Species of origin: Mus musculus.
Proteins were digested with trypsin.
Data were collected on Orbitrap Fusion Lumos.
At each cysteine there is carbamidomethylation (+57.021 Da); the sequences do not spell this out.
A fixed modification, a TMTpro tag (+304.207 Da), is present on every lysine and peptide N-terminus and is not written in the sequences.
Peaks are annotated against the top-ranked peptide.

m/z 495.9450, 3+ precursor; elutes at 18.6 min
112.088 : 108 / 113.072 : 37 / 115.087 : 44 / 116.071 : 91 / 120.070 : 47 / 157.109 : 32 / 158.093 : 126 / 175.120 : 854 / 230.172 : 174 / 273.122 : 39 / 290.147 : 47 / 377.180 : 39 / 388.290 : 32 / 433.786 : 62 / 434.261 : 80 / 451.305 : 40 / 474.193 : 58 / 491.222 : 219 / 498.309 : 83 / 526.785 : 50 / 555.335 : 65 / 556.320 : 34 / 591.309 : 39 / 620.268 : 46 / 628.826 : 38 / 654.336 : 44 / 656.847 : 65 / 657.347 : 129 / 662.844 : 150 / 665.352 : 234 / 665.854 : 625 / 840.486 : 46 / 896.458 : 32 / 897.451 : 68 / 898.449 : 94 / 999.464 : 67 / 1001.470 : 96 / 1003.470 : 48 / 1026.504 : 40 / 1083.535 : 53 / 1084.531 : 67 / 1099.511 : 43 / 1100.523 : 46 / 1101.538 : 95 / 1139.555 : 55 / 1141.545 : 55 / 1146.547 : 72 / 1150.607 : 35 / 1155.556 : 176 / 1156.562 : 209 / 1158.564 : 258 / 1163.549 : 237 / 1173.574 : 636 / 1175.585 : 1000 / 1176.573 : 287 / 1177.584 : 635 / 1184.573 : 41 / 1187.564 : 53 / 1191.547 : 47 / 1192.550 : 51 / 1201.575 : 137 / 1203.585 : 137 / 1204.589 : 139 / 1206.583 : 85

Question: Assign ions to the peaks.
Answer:
m/z 175.120: y1 +R
m/z 290.147: y2 +D
m/z 377.180: y3 +S
m/z 491.222: y4 +N
m/z 620.268: y5 +E
m/z 526.785: y6++ +K
m/z 434.261: b1 +E
m/z 433.786: b2++ +K
m/z 498.309: b3++ +E
m/z 555.335: b4++ +N
m/z 157.109: y1-H2O
m/z 158.093: y1-NH3
m/z 273.122: y2-NH3
m/z 474.193: y4-NH3
m/z 112.088: immonium R-NH3

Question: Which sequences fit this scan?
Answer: EKENSDR (confidence 0.99)

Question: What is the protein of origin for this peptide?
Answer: Intersectin-1 (Itsn1, Q9Z0R4), residues 1419 to 1425; it is shared, with other genes numbering 2.

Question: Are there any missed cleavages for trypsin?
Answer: missed=1; after K2.